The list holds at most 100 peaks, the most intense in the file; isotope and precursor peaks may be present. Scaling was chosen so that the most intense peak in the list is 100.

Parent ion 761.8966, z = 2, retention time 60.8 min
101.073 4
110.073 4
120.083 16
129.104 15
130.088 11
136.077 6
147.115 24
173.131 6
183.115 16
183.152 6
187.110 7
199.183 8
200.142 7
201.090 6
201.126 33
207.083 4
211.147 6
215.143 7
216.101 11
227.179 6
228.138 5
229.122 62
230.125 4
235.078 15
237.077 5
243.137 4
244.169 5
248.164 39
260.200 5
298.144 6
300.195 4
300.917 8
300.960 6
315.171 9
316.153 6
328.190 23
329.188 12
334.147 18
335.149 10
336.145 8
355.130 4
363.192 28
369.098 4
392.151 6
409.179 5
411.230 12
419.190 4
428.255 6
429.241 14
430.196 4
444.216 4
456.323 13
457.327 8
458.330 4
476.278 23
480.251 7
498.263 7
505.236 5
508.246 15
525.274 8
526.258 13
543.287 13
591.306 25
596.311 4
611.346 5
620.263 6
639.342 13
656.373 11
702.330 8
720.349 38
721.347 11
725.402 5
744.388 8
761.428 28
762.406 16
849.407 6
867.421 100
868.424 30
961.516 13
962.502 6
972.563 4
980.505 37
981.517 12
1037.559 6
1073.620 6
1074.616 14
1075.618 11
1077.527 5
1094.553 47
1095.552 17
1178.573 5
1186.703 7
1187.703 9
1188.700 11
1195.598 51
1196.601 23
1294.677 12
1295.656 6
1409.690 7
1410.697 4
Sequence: LDVTNLFEDIDTK (0.99)
Modifications: none
Molecular formula: C67H107N15O25
Error: +14.7 ppm
Explained intensity: 68%
Backbone bonds with an ion: 12 of 12
Source protein: Uncharacterized protein (RAK27_04780, A0AAW9JR22)
Location: 188-200
Neutral mass: 1521.779 Da
Assignments: 120.083 imm. F, 129.104 y1-H2O, 130.088 y1-NH3, 147.115 y1, 200.142 internal NL-CO, 201.126 a2, 216.101 internal TN, 228.138 internal NL, 229.122 b2, 230.125 b2 isotope, 248.164 y2, 298.144 internal DVT-H2O, 300.195 a3, 315.171 internal VTN, 316.153 internal DVT, 328.190 b3, 329.188 internal TNL, 363.192 y3, 392.151 internal FED, 411.230 b4-H2O, 428.255 internal VTNL, 429.241 b4, 430.196 internal DVTN, 476.278 y4, 505.236 internal LFED, 525.274 b5-H2O, 526.258 b5-NH3, 543.287 b5, 591.306 y5, 639.342 b6-NH3, 656.373 b6, 720.349 y6, 721.347 y6 isotope, 849.407 y7-H2O, 867.421 y7, 868.424 y7 isotope, 962.502 y8-H2O, 980.505 y8, 981.517 y8 isotope, 1077.527 y9-NH3, 1094.553 y9, 1095.552 y9 isotope, 1178.573 y10-NH3, 1195.598 y10, 1196.601 y10 isotope, 1294.677 y11, 1409.690 y12, 1410.697 y12 isotope

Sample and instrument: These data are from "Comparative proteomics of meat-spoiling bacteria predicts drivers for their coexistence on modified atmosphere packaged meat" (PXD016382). The sample: material: bacterial cells; medium: meat simulation medium; time: exponential growth phase. Protein cleavage by trypsin. Instrument used: Q Exactive HF-X. Fragmentation used: HCD.